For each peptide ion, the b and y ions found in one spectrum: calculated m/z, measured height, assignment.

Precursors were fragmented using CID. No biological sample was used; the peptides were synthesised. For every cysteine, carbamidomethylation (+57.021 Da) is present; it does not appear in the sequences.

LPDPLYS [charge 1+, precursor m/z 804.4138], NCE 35
<pre>
699.371 : 999 = b6;
479.250 : 430 = y4;
536.308 : 260 = b5;
691.330 : 140 = y6;
326.171 : 110 = b3;
423.224 : 70 = b4;
594.277 : 60 = y5;
269.113 : 50 = y2
</pre>

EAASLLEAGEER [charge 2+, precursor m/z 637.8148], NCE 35
<pre>
690.305 : 999 = y6;
803.389 : 939 = y7;
561.263 : 709 = y5;
490.226 : 609 = y4;
785.404 : 370 = b8;
585.324 : 360 = b6;
714.367 : 340 = b7;
916.473 : 220 = y8;
472.240 : 200 = b5;
1003.505 : 180 = y9;
433.204 : 170 = y3;
573.293 : 150 = y11^2+;
842.425 : 140 = b9;
304.162 : 100 = y2;
537.775 : 100 = y10^2+;
458.740 : 90 = y8^2+;
1074.543 : 90 = y10;
502.256 : 80 = y9^2+;
359.156 : 50 = b4;
402.198 : 50 = y7^2+;
971.468 : 50 = b10;
272.124 : 40 = b3;
345.656 : 40 = y6^2+;
1100.511 : 40 = b11;
201.087 : 30 = b2
</pre>

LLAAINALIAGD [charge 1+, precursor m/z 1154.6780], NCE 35
<pre>
893.582 : 999 = b9;
964.619 : 899 = b10;
780.498 : 889 = b8;
1021.640 : 559 = b11;
667.414 : 300 = b7;
596.377 : 110 = b6;
673.352 : 70 = y7;
482.334 : 30 = b5;
786.436 : 30 = y8;
857.473 : 30 = y9;
369.250 : 10 = b4;
928.510 : 10 = y10;
1041.594 : 10 = y11
</pre>

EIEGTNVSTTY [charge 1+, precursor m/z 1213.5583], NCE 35
<pre>
743.357 : 999 = b7;
1032.484 : 979 = b10;
971.432 : 440 = y9;
931.437 : 320 = b9;
830.389 : 300 = b8;
842.389 : 160 = y8;
644.289 : 120 = b6;
684.320 : 120 = y6;
570.277 : 100 = y5;
384.177 : 60 = y3;
785.368 : 60 = y7;
372.177 : 40 = b3;
471.209 : 20 = y4;
530.246 : 20 = b5
</pre>

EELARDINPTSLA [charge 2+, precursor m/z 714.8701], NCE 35
<pre>
941.469 : 999 = b8;
488.271 : 809 = y5;
670.346 : 739 = b12^2+;
613.804 : 350 = b11^2+;
827.426 : 270 = b7;
602.314 : 210 = y6;
1226.601 : 180 = b11;
599.315 : 150 = b5;
1139.569 : 150 = b10;
570.288 : 120 = b10^2+;
493.767 : 50 = y9^2+;
585.828 : 50 = y11^2+;
650.349 : 40 = y12^2+;
1057.564 : 40 = y10;
290.171 : 30 = y3;
830.425 : 30 = y8;
986.527 : 30 = y9;
259.092 : 20 = b2;
471.238 : 20 = b8^2+;
529.285 : 20 = y10^2+;
1038.521 : 20 = b9;
372.177 : 10 = b3;
391.219 : 10 = y4;
1170.648 : 10 = y11
</pre>

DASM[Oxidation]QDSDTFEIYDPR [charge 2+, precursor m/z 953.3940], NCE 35
<pre>
1357.591 : 999 = y11;
663.346 : 939 = y5;
1243.442 : 839 = b11;
1634.616 : 829 = b14;
1356.526 : 819 = b12;
550.262 : 779 = y4;
792.389 : 709 = y6;
1519.589 : 709 = b13;
272.172 : 669 = y2;
664.224 : 490 = b6;
387.199 : 380 = y3;
860.362 : 370 = y14^2+;
939.457 : 330 = y7;
1040.505 : 330 = y8;
1114.399 : 330 = b10;
1242.564 : 320 = y10;
1155.532 : 230 = y9;
816.846 : 200 = y13^2+;
1485.649 : 200 = y12;
866.283 : 180 = b8;
751.256 : 90 = b7;
967.331 : 90 = b9;
549.197 : 80 = b5;
743.328 : 70 = y12^2+;
421.139 : 40 = b4;
895.881 : 40 = y15^2+;
1731.669 : 10 = b15
</pre>

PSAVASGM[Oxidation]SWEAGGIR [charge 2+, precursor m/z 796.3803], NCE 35
<pre>
1166.526 : 999 = y11;
1237.563 : 975 = y12;
1079.494 : 755 = y10;
788.405 : 682 = y7;
473.283 : 487 = y5;
602.326 : 439 = y6;
747.854 : 366 = y15^2+;
875.437 : 366 = y8;
402.246 : 341 = y4;
355.198 : 292 = b4;
513.267 : 219 = b6;
1022.472 : 195 = y9;
1119.478 : 195 = b11;
426.235 : 171 = b5;
704.338 : 171 = y14^2+;
1336.631 : 171 = y13;
256.129 : 146 = b3;
668.819 : 146 = y13^2+;
717.324 : 146 = b8;
1417.642 : 146 = b15;
990.435 : 122 = b10;
1190.515 : 122 = b12;
619.285 : 97 = y12^2+;
1407.669 : 97 = y14;
511.740 : 73 = y9^2+;
570.288 : 73 = b7;
583.767 : 73 = y11^2+;
804.356 : 73 = b9;
345.224 : 49 = y3;
438.222 : 49 = y8^2+;
540.251 : 49 = y10^2+;
1247.536 : 49 = b13;
1304.558 : 49 = b14;
1494.701 : 24 = y15
</pre>

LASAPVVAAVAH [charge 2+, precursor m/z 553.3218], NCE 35
<pre>
763.446 : 999 = y8;
921.515 : 430 = y10;
382.227 : 170 = y8^2+;
343.198 : 120 = b4;
185.128 : 90 = b2;
468.257 : 70 = y5;
326.182 : 60 = y3;
461.261 : 60 = y10^2+;
666.393 : 60 = y7;
834.483 : 60 = y9;
272.160 : 50 = b3;
397.219 : 50 = y4;
440.250 : 40 = b5;
496.780 : 40 = y11^2+;
539.319 : 40 = b6;
567.325 : 40 = y6;
638.387 : 40 = b7;
417.745 : 30 = y9^2+;
780.461 : 30 = b9;
227.114 : 20 = y2;
709.424 : 20 = b8;
950.567 : 20 = b11;
992.552 : 20 = y11
</pre>